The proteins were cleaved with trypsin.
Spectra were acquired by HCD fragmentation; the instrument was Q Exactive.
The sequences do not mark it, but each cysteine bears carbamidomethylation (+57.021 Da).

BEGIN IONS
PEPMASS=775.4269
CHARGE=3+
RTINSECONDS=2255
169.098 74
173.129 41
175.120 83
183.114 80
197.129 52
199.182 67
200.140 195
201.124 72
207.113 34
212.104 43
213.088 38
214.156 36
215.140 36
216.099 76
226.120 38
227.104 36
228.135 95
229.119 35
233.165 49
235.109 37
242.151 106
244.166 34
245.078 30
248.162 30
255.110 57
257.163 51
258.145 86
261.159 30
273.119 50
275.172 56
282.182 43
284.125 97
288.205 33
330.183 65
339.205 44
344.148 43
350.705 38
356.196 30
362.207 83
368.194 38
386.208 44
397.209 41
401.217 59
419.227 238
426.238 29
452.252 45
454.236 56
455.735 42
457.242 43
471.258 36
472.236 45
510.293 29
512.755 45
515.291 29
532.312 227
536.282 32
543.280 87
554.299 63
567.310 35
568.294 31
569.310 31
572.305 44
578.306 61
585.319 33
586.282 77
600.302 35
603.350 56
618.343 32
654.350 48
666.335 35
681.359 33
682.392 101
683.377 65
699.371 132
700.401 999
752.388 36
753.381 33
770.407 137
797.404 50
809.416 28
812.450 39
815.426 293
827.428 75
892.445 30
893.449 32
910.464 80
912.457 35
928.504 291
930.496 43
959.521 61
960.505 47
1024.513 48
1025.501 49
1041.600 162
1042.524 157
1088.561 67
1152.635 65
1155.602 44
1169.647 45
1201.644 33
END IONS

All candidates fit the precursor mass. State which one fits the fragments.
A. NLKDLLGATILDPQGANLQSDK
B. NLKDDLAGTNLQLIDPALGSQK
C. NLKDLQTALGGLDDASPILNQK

It is B, NLKDDLAGTNLQLIDPALGSQK.

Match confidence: very high, 99%
Peak annotations:
700.401	y7
815.426	y8
928.504	y9
419.227	y4
532.312	y5
200.140	a2
1041.600	y10
1042.524	b10
770.407	b7
699.371	b6
242.151	int(LQ)
682.392	y7-18
284.125	int(DPA)
228.135	b2
258.145	y2-17
362.207	y3
910.464	b9-18
586.282	b5
216.099	int(TN)
827.428	b8
169.098	int(PA)
201.124	int(DL-28)
1152.635	y11-17
683.377	y7-17
554.299	int(PALGSQ)
578.306	b11(2+)
401.217	y4-18
255.110	int(GTN-18)
603.350	y6
275.172	y2
454.236	b4-17
257.163	y2-18
273.119	int(GTN)
1025.501	b10-17
1024.513	b10-18
1169.647	y11
512.755	b10-18(2+)
339.205	b3-17
1155.602	b11
344.148	int(DDL)
282.182	int(PAL)
457.242	int(TNLQ)
455.735	b9-18(2+)
397.209	int(IDPA)
213.088	int(DP)
350.705	y7(2+)
214.156	int(LQ-28)
471.258	b4
752.388	b7-18
229.119	int(DL)
681.359	b6-18
753.381	b7-17
356.196	int(NLQ)
426.238	int(PALGS)
515.291	y5-17
809.416	b8-18